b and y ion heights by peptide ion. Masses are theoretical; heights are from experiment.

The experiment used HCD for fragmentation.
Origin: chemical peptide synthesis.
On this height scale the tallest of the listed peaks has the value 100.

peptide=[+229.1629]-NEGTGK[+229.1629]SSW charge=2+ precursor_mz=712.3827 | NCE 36
<peaks>
- 1080.552 | 100 y8
- 473.256 | 93 b2
- 951.510 | 85 y7
- 610.338 | 77 b8^2
- 344.213 | 65 b1
- 566.822 | 58 b7^2
- 523.306 | 50 b6^2
- 736.419 | 38 y4
- 793.441 | 38 y5
- 894.488 | 34 y6
- 631.325 | 30 b4
</peaks>

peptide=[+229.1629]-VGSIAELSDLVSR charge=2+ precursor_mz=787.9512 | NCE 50
<peaks>
- 175.119 | 100 y1
- 473.292 | 96 b3
- 474.303 | 84 y4
- 586.376 | 69 b4
- 657.413 | 67 b5
- 786.456 | 61 b6
- 329.239 | 43 b1
- 386.260 | 40 b2
- 262.151 | 29 y2
- 361.219 | 13 y3
- 1101.599 | 8 b9
- 789.446 | 7 y7
- 589.330 | 5 y5
- 899.540 | 5 b7
- 676.362 | 4 y6
- 1102.610 | 3 y10
- 986.572 | 2 b8
- 989.526 | 2 y9
- 1246.664 | 2 y12
- 918.489 | 1 y8
</peaks>

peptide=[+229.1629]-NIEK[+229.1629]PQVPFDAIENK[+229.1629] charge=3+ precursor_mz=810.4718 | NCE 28
<peaks>
- 634.392 | 100 b7^2
- 813.966 | 51 b10^2
- 1162.631 | 35 y8
- 803.482 | 31 y5
- 584.858 | 27 b6^2
- 472.302 | 20 b4^2
- 619.361 | 16 y3
- 490.319 | 12 y2
- 581.819 | 11 y8^2
- 849.485 | 10 b11^2
- 906.027 | 9 b12^2
- 732.445 | 8 y4
- 756.453 | 7 b9^2
- 970.548 | 7 b13^2
- 376.276 | 6 y1
- 586.340 | 6 b3
- 918.509 | 6 y6
- 922.538 | 6 y12^2
- 943.598 | 5 b4
- 1267.777 | 5 b7
- 344.213 | 4 b1
- 457.297 | 4 b2
- 631.353 | 3 y9^2
- 743.909 | 3 y11^2
- 987.059 | 3 y13^2
- 1027.570 | 3 b14^2
- 1065.578 | 3 y7
- 1486.810 | 3 y11
- 682.919 | 2 b8^2
- 1043.601 | 2 y14^2
- 1168.709 | 2 b6
- 1261.699 | 2 y9
- 520.829 | 1 b5^2
</peaks>

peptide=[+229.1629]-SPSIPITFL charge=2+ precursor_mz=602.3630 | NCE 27
<peaks>
- 614.371 | 100 b4
- 824.508 | 42 b6
- 925.556 | 36 b7
- 279.170 | 34 y2
- 590.355 | 17 y5
- 380.218 | 13 y3
- 132.102 | 3 y1
- 501.287 | 3 b3
- 317.202 | 2 b1
</peaks>

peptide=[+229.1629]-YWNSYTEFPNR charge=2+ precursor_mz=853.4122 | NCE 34
<peaks>
- 533.283 | 100 y4
- 393.234 | 85 b1
- 1173.541 | 73 b7
- 1313.591 | 62 y10
- 175.119 | 52 y1
- 386.215 | 38 y3
- 1127.512 | 37 y9
- 1320.610 | 36 b8
- 780.388 | 32 b4
- 693.356 | 31 b3
- 1013.469 | 30 y8
- 943.451 | 25 b5
- 579.313 | 24 b2
- 1044.499 | 21 b6
- 926.437 | 14 y7
- 763.373 | 12 y6
- 1531.706 | 11 b10
- 289.162 | 5 y2
</peaks>

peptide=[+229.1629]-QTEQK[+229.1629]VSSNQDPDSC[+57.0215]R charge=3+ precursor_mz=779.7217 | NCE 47
<peaks>
- 422.182 | 100 y3
- 634.261 | 72 y5
- 175.119 | 54 y1
- 358.229 | 36 b1
- 588.319 | 24 b3
- 716.378 | 19 b4
- 459.276 | 14 b2
- 335.150 | 9 y2
- 537.321 | 9 b5^2
- 537.209 | 4 y4
- 586.856 | 2 b6^2
- 630.372 | 2 b7^2
- 730.909 | 1 b9^2
</peaks>

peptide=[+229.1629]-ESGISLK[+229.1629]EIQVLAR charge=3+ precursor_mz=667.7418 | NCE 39
<peaks>
- 175.119 | 100 y1
- 651.887 | 95 b8^2
- 772.458 | 86 b10^2
- 822.006 | 81 y13^2
- 708.429 | 48 b9^2
- 359.213 | 38 b1
- 587.366 | 38 b7^2
- 616.350 | 29 b4
- 699.451 | 29 y6
- 503.266 | 24 b3
- 693.438 | 24 y10^2
- 914.053 | 24 b13^2
- 703.382 | 19 b5
- 878.535 | 19 b12^2
- 446.245 | 14 b2
- 586.367 | 14 y5
- 593.379 | 14 y8^2
- 649.922 | 14 y9^2
- 778.490 | 14 y12^2
- 828.494 | 14 y7
- 246.156 | 10 y2
- 458.309 | 10 y4
- 749.980 | 10 y11^2
- 816.466 | 10 b6
</peaks>

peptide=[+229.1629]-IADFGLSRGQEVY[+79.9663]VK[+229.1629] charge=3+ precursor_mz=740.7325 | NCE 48
<peaks>
- 376.276 | 100 y1
- 529.318 | 97 b3
- 343.254 | 64 b1
- 733.408 | 47 b5
- 475.344 | 35 y2
- 414.291 | 28 b2
- 676.387 | 15 b4
- 846.492 | 15 b6
- 718.374 | 14 y3
- 702.378 | 9 b11^2
- 933.524 | 6 b7
- 817.442 | 5 y4
- 545.316 | 4 b8^2
- 637.856 | 3 b10^2
- 751.912 | 3 b12^2
- 573.827 | 2 b9^2
- 1131.565 | 1 y7
</peaks>

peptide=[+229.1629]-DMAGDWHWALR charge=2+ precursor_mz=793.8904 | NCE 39
<peaks>
- 719.323 | 100 b5
- 868.458 | 92 y6
- 345.197 | 63 b1
- 175.119 | 52 y1
- 905.402 | 38 b6
- 521.734 | 37 b7^2
- 1242.584 | 29 y10
- 476.238 | 21 b2
- 545.319 | 18 y4
- 288.203 | 17 y2
- 547.275 | 15 b3
- 1042.461 | 13 b7
- 650.293 | 12 b9^2
- 1040.506 | 10 y8
- 359.240 | 8 y3
</peaks>

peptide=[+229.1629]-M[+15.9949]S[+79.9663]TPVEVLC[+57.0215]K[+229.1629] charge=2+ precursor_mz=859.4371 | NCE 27
<peaks>
- 1073.623 | 100 y7
- 1174.670 | 57 y8
- 544.204 | 44 b2
- 376.276 | 42 y1
- 536.306 | 37 y2
- 377.206 | 34 b1
- 649.390 | 32 y3
- 748.459 | 32 y4
- 877.501 | 18 y5
- 645.252 | 17 b3
- 970.415 | 10 b6
- 841.373 | 9 b5
- 1342.599 | 8 b9
- 1069.484 | 7 b7
- 537.315 | 6 y7^2
- 1182.568 | 5 b8
</peaks>

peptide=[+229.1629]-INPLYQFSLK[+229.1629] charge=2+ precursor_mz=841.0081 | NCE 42
<peaks>
- 457.297 | 100 b2
- 343.254 | 82 b1
- 376.276 | 70 y1
- 576.392 | 35 y3
- 667.434 | 30 b4
- 723.460 | 26 y4
- 489.360 | 25 y2
- 554.350 | 23 b3
- 830.497 | 14 b5
- 851.519 | 13 y5
- 1014.582 | 11 y6
- 958.556 | 9 b6
- 1224.719 | 8 y8
- 1105.624 | 3 b7
- 1127.666 | 2 y7
- 1192.656 | 2 b8
- 1338.762 | 2 y9
</peaks>

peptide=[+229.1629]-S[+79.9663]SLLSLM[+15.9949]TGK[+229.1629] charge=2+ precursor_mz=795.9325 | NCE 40
<peaks>
- 433.297 | 100 y2
- 376.276 | 66 y1
- 534.345 | 59 y3
- 397.169 | 30 b1
- 597.285 | 23 b3
- 710.369 | 16 b4
- 881.496 | 9 y6
- 484.201 | 8 b2
</peaks>

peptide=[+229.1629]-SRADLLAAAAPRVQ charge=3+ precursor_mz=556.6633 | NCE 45
<peaks>
- 330.187 | 100 b4^2
- 514.309 | 25 b8^2
- 478.790 | 18 b7^2
- 549.827 | 17 b9^2
- 783.447 | 15 y8
- 499.299 | 14 y4
- 641.373 | 13 y6
- 443.271 | 12 b6^2
- 712.410 | 12 y7
- 386.729 | 11 b5^2
- 659.367 | 9 b4
- 570.336 | 8 y5
- 147.076 | 7 y1
- 237.155 | 7 b2^2
- 585.346 | 5 b10^2
- 246.145 | 4 y2
- 772.451 | 4 b5
- 896.531 | 4 y9
- 1009.615 | 4 y10
- 272.674 | 2 b3^2
- 317.202 | 2 b1
- 402.246 | 2 y3
- 885.536 | 2 b6
- 956.573 | 2 b7
- 1027.610 | 2 b8
- 250.153 | 1 y4^2
- 1098.647 | 1 b9
</peaks>

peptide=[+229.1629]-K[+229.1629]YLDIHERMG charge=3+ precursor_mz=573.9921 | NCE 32
<peaks>
- 489.805 | 100 b4^2
- 742.366 | 42 y6
- 546.347 | 21 b5^2
- 363.181 | 18 y3
- 679.398 | 17 b7^2
- 294.218 | 14 b1^2
- 614.876 | 14 b6^2
- 375.749 | 12 b2^2
- 857.393 | 11 y7
- 629.282 | 10 y5
- 432.291 | 9 b3^2
- 492.223 | 6 y4
- 1133.541 | 6 y9
- 978.602 | 5 b4
- 371.687 | 4 y6^2
- 970.477 | 4 y8
- 315.145 | 3 y5^2
</peaks>